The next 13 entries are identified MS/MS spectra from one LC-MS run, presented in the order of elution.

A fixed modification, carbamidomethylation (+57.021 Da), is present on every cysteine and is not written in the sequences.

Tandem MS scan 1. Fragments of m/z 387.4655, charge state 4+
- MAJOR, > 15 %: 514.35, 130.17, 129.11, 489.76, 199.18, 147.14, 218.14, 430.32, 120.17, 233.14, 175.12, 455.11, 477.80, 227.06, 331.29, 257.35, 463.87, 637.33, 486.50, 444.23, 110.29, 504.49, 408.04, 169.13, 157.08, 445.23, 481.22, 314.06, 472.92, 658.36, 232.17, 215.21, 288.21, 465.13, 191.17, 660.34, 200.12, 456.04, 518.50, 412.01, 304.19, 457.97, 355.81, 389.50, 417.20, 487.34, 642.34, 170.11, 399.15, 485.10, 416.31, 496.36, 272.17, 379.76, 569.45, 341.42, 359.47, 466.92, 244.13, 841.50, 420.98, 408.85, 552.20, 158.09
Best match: MPESLGHHTILLAK - 0.99
Monoisotopic mass: 1545.8337 Da; Error: -0.5 ppm; Residues the ladder does not order: E3-G6, T9-I10
What each peak is: 147.14 [y1] | 218.14 [y2] | 331.29 [y3] | 444.23 [y4] | 658.36 [y6] | 466.92 [y8^2+] | 660.34 [y12^2+] | 472.92 [y13^3+] | 129.11 [y1-18] | 417.20 [a4] | 552.20 [b10^2+ or y10^2+] | 110.29 [imm H]

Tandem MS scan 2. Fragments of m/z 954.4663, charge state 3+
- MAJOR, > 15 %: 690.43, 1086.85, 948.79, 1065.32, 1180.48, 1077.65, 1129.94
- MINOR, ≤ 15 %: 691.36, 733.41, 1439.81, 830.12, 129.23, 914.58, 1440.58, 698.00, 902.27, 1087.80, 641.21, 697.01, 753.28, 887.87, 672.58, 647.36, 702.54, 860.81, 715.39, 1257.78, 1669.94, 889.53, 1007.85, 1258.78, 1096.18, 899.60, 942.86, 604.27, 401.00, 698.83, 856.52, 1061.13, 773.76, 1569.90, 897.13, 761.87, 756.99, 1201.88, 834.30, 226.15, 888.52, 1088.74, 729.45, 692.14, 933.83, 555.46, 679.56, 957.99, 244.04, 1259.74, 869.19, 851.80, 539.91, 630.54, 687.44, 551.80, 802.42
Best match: GTTDKTEPSLVEPDRDTLTDPPTGYR - 0.90
Monoisotopic mass: 2860.3727 Da; Error: +1.5 ppm; Residues the ladder does not order: G1-D4, P8-D20, P21-R26
What each peak is: 690.43 [y6] | 1065.32 [y19^2+] | 1129.94 [y20^2+] | 1180.48 [y21^2+] | 830.12 [y22^3+] | 604.27 [b6] | 733.41 [b7] | 1086.85 [b20^2+] | 888.52 [y8-18] | 715.39 [b7-18] | 899.60 [b9-18] | 1077.65 [b20-18^2+] | 948.79 [precursor-18^3+] | 691.36 [y6 M+1]

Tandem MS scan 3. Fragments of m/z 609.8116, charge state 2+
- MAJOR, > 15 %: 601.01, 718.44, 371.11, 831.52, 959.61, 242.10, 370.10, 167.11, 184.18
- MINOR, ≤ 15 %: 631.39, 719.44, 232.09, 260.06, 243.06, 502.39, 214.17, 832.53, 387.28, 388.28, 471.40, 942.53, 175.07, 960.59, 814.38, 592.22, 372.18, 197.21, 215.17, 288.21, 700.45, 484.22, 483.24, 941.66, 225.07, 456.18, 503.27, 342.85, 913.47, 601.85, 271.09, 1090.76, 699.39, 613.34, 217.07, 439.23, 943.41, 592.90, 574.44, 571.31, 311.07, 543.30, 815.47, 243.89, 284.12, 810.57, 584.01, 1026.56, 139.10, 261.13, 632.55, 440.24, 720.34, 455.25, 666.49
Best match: QMQISEDVLR - 0.99
Monoisotopic mass: 1217.6074 Da; Error: +1.0 ppm; From protein: Small ribosomal subunit protein bS6 (rpsF, A9W8G4); Residues: 78-87; Taxon: Methylorubrum extorquens; Residues the ladder does not order: Q1-M2
What each peak is: 175.07 [y1] | 288.21 [y2] | 387.28 [y3] | 502.39 [y4] | 631.39 [y5] | 718.44 [y6] | 831.52 [y7] | 959.61 [y8] | 260.06 [b2] | 613.34 [y5-18] | 941.66 [y8-18] | 942.53 [y8-17] | 471.40 [y8-18^2+] | 242.10 [b2-18] | 370.10 [b3-18] | 371.11 [b3-17] | 483.24 [b4-18] | 484.22 [b4-17] | 699.39 [b6-18] | 814.38 [b7-18] | 913.47 [b8-18] | 1026.56 [b9-18] | 232.09 [a2] | 601.01 [precursor-18^2+] | 372.18 [b3-17 M+1] | 503.27 [y4 M+1] | 632.55 [y5 M+1] | 719.44 [y6 M+1] | 832.53 [y7 M+1] | 943.41 [y8-17 M+1] | 960.59 [y8 M+1]

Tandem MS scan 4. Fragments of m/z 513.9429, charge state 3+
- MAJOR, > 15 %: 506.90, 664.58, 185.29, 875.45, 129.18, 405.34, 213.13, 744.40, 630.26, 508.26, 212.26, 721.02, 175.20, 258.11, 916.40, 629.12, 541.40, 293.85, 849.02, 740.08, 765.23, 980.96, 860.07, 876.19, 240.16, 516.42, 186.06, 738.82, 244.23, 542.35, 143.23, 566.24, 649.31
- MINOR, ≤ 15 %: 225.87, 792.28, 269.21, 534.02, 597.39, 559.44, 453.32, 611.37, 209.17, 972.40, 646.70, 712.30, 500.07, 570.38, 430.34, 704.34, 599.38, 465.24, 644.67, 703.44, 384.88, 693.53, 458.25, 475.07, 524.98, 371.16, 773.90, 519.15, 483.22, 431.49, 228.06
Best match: VLMLAHMNAEALAR - 0.99
Monoisotopic mass: 1538.8061 Da; Error: +0.5 ppm; From protein: Phosphoribosyl-AMP cyclohydrolase (hisI, A0A1S1P026); Residues: 42-55; Taxon: Methylorubrum extorquens; Residues the ladder does not order: M3-A5, A11-A13
What each peak is: 175.20 [y1] | 430.34 [y4] | 559.44 [y5] | 630.26 [y6] | 744.40 [y7] | 875.45 [y8] | 506.90 [y9^2+] | 664.58 [y12^2+] | 721.02 [y13^2+] | 213.13 [b2] | 185.29 [a2] | 508.26 [precursor-18^3+]

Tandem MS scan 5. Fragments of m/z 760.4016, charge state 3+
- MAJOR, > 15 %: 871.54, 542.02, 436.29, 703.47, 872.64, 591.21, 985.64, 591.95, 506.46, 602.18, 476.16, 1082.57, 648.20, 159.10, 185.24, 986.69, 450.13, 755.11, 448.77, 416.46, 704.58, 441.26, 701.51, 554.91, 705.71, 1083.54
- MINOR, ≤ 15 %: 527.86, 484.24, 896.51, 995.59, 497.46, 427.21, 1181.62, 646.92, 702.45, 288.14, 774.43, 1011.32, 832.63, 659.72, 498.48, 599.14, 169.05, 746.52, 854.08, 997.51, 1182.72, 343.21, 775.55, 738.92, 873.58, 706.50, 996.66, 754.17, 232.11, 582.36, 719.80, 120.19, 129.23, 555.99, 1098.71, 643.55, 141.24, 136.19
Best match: WRPGGGGETLAVLNPATGEAIGR - 0.99
Monoisotopic mass: 2278.1818 Da; Error: +0.5 ppm; Residues the ladder does not order: W1-R2, P3-G4, G5-T9, T17-E19, A20-I21, G22-R23
What each peak is: 232.11 [y2] | 416.46 [y4] | 703.47 [y7] | 774.43 [y8] | 871.54 [y9] | 436.29 [y9^2+] | 985.64 [y10] | 1098.71 [y11] | 343.21 [b2] | 497.46 [b4] | 450.13 [b9^2+] | 506.46 [b10^2+] | 1082.57 [b11] | 542.02 [b11^2+] | 1181.62 [b12] | 591.21 [b12^2+] | 648.20 [b13^2+] | 159.10 [imm W] | 704.58 [y7 M+1] | 872.64 [y9 M+1] | 986.69 [y10 M+1] | 1083.54 [b11 M+1] | 1182.72 [b12 M+1]

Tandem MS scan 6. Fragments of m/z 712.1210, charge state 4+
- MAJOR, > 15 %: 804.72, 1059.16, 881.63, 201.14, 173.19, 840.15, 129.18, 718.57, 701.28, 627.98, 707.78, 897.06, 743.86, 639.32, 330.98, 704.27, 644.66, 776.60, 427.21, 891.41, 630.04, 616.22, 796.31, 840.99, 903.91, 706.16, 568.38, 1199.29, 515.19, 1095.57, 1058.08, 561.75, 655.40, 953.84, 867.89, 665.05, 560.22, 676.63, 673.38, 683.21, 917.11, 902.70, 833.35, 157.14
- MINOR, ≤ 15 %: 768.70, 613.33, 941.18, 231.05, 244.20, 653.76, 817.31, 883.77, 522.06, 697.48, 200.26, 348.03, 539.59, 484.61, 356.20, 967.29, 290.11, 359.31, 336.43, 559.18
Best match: SLLCEGAPILIAGDANADRPVLHEASR - 0.90
Monoisotopic mass: 2844.4552 Da; Error: -0.1 ppm; Residues the ladder does not order: S1-L2, L3-A7, P8-I11, G13-D14, A15-R27
What each peak is: 718.57 [y13^2+] | 804.72 [y15^2+] | 840.15 [y16^2+] | 1058.08 [y20^2+] | 201.14 [b2] | 157.14 [y1-18] | 244.20 [y2-18] | 639.32 [b13-18^2+] | 173.19 [a2] | 706.16 [b14^2+ or y20^3+] | 707.78 [precursor-18^4+]

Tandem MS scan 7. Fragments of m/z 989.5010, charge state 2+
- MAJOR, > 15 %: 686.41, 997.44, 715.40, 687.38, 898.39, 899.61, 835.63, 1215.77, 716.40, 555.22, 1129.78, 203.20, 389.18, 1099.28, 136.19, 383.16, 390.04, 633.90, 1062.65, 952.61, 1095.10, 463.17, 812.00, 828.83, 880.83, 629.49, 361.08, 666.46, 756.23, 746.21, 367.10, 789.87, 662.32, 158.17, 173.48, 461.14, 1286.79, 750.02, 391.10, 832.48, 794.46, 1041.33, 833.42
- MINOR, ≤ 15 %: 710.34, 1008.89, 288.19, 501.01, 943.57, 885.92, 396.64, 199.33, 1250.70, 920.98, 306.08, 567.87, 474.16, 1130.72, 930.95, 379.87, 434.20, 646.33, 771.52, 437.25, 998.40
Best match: VYQATEASMVPDPSLTIR - 0.90
Monoisotopic mass: 1976.9877 Da; Error: -0.1 ppm; Residues the ladder does not order: V1-Q3, A4-A7, S8-M9, P11-D12, P13-L15, I17-R18
What each peak is: 288.19 [y2] | 389.18 [y3] | 686.41 [y6] | 898.39 [y8] | 997.44 [y9] | 1215.77 [y11] | 794.46 [y15^2+] | 391.10 [b3] | 746.21 [b7-17] | 434.20 [a4] | 687.38 [y6 M+1] | 998.40 [y9 M+1]

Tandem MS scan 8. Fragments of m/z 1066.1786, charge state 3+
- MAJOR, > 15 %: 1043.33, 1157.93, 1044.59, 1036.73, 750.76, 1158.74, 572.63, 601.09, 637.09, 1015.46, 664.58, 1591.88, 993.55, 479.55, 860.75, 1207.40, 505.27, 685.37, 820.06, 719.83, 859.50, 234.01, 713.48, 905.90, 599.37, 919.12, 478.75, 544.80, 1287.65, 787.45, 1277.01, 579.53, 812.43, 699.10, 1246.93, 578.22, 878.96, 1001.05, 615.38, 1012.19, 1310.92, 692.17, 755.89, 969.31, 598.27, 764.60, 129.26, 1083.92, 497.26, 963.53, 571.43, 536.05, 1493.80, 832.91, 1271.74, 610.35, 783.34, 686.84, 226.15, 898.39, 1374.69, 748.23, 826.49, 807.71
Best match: ASHLTYLGDAEIGAGANIGAGTITCNYDGVSK - 0.90
Monoisotopic mass: 3195.5143 Da; Error: -0.1 ppm; From protein: Bifunctional protein GlmU (glmU, A0AAX3WD48); Residues: 353-384; Taxon: Methylorubrum extorquens; Residues the ladder does not order: A1-D9, A10-I12, G13-A16, N17-I23, T24-Y27, D28-V30, S31-K32
What each peak is: 234.01 [y2] | 505.27 [y5] | 1043.33 [y9] | 963.53 [y20^2+] | 479.55 [b9^2+] | 1271.74 [b12] | 764.60 [b16^2+] | 1012.19 [b22-18^2+]

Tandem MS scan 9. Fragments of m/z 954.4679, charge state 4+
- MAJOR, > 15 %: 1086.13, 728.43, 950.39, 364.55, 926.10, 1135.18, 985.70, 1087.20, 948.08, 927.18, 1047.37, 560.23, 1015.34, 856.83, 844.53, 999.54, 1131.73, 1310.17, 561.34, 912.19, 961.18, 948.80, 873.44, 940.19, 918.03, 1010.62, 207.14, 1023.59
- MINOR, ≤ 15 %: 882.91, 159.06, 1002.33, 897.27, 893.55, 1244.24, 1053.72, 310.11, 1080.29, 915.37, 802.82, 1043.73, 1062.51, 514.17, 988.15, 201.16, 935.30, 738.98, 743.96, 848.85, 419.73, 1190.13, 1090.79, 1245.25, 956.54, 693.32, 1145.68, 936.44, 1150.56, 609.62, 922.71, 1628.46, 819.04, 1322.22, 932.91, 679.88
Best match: DGHLHPDAIAAVMAADHGDAFGVLGPHQVAPGTWEVR - 0.90
Monoisotopic mass: 3813.8434 Da; Error: -0.2 ppm; From protein: 1,4-alpha-glucan branching enzyme GlgB (glgB, A0A1S1PA53); Residues: 56-92; Taxon: Methylorubrum extorquens; Residues the ladder does not order: D1-H3, A8-I9, A11-M13, A14-H17, G18-D19, A20-V23, L24-V29, P31-R37
What each peak is: 844.53 [y7] | 915.37 [y8] | 961.18 [y18^2+] | 1047.37 [y20^2+] | 1244.24 [y24^2+] | 1015.34 [y30^3+] | 1053.72 [y31^3+] | 1628.46 [y32^2+] | 1131.73 [y33^3+] | 310.11 [b3] | 560.23 [b5] | 956.54 [b9] | 514.17 [b10^2+] | 948.08 [b19^2+] | 1135.18 [b23^2+] | 999.54 [a10] | 950.39 [precursor-18^4+] | 159.06 [imm W]

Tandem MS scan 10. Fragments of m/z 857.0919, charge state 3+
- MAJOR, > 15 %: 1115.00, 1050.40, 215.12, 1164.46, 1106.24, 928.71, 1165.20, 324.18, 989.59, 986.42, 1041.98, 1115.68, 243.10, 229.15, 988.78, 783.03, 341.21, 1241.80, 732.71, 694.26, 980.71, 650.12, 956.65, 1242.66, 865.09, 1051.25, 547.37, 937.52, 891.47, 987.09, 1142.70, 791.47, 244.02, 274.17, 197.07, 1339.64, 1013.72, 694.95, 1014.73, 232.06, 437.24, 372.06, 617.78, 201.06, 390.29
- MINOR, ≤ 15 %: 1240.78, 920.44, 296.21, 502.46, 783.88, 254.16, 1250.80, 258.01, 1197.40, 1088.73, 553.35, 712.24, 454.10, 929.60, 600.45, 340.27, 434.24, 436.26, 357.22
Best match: EIVEQDQYTGRFDPIEFVEVR - 0.99
Monoisotopic mass: 2568.2496 Da; Error: +1.6 ppm; Residues the ladder does not order: E1-I2, Q7-T9, G10-R11, F12-D13, I15-F17, V18-E19, V20-R21
What each peak is: 274.17 [y2] | 502.46 [y4] | 891.47 [y7] | 1250.80 [y10] | 732.71 [y12^2+] | 928.71 [y15^2+] | 986.42 [y16^2+] | 1050.40 [y17^2+] | 1115.00 [y18^2+] | 1164.46 [y19^2+] | 243.10 [b2] | 791.47 [b13^2+] | 324.18 [b3-18] | 215.12 [a2] | 1106.24 [b9 or y18-17^2+]

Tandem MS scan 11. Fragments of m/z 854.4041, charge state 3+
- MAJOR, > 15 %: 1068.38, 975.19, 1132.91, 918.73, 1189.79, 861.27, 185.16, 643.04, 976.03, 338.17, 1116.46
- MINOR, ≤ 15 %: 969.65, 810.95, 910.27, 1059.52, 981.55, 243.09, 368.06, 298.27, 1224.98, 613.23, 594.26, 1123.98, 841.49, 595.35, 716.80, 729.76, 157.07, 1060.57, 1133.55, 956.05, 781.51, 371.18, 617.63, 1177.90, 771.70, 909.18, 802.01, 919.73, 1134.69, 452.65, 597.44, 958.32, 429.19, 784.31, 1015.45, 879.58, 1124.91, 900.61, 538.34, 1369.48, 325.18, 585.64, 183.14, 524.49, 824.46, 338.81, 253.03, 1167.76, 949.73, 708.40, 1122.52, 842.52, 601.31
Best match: LALEWIDTYGDRDGDGFVEYAR - 0.99
Monoisotopic mass: 2560.1870 Da; Error: +1.3 ppm; Residues the ladder does not order: D7-D11, R12-G16, F17-V18, E19-R22
What each peak is: 538.34 [y4] | 784.31 [y6] | 643.04 [y11^2+] | 918.73 [y16^2+] | 975.19 [y17^2+] | 1068.38 [y18^2+] | 1132.91 [y19^2+] | 1224.98 [y21^2+] | 185.16 [b2] | 298.27 [b3] | 613.23 [b5] | 157.07 [a2 or y1-18] | 841.49 [y7 or b7] | 861.27 [b15^2+ or y15^2+] | 1123.98 [y19-17^2+ or y19-18^2+]

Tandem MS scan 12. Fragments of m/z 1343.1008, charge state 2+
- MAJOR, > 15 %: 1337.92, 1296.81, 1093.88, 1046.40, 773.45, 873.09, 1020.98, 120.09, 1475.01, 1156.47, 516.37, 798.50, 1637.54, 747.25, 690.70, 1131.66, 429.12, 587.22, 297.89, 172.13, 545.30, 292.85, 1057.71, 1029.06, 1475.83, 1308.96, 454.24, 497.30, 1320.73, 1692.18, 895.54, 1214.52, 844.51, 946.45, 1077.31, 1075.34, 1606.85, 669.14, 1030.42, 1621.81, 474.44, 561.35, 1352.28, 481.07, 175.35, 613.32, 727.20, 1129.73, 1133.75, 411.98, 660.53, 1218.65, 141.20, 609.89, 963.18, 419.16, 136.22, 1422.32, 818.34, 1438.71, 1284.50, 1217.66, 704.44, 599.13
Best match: TENGNMGFEACPVFSEAALDQIER - 0.90
Monoisotopic mass: 2684.1847 Da; Error: +0.9 ppm; Residues the ladder does not order: T1-N5, M6-G7, F8-A10, P12-F14, S15-A17, Q21-E23
What each peak is: 175.35 [y1] | 545.30 [y4] | 660.53 [y5] | 773.45 [y6] | 844.51 [y7] | 1131.66 [y10] | 1475.01 [y13] | 818.34 [y14^2+] | 516.37 [b5] | 704.44 [b7] | 1133.75 [y20-18^2+] | 120.09 [imm F] | 1475.83 [y13 M+1]

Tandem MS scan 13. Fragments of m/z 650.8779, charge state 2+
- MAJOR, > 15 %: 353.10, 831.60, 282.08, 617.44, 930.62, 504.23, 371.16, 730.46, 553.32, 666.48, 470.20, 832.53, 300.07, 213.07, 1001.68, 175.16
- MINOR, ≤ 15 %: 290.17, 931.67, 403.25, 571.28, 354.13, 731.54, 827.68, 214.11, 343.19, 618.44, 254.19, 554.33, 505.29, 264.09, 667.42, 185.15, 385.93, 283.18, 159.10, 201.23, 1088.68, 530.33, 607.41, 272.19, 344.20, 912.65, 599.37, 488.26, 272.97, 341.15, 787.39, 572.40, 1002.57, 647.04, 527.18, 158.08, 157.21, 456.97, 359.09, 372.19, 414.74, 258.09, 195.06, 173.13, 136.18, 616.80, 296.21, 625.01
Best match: VSIARAFVANPR - 0.98
Monoisotopic mass: 1299.7412 Da; Error: +0.1 ppm; Residues the ladder does not order: V1-I3, A6-P11
What each peak is: 175.16 [y1] | 930.62 [y8] | 1001.68 [y9] | 300.07 [b3] | 371.16 [b4] | 527.18 [b5] | 157.21 [y1-18] | 158.08 [y1-17] | 254.19 [y2-18] | 282.08 [b3-18] | 353.10 [b4-18] | 827.68 [b8-17] | 159.10 [a2] | 343.19 [a4] | 354.13 [b4-18 M+1] | 372.19 [b4 M+1] | 931.67 [y8 M+1] | 1002.57 [y9 M+1]

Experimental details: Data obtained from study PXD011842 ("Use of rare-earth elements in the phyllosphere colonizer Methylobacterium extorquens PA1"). The sample was prepared from Methylorubrum extorquens PA1. Recorded for this sample: strain: PA1; material: bacterial cells. Protease used: trypsin. MS instrument: Orbitrap Fusion | fragmentation: HCD. Fragment m/z values are accurate only to about 0.5.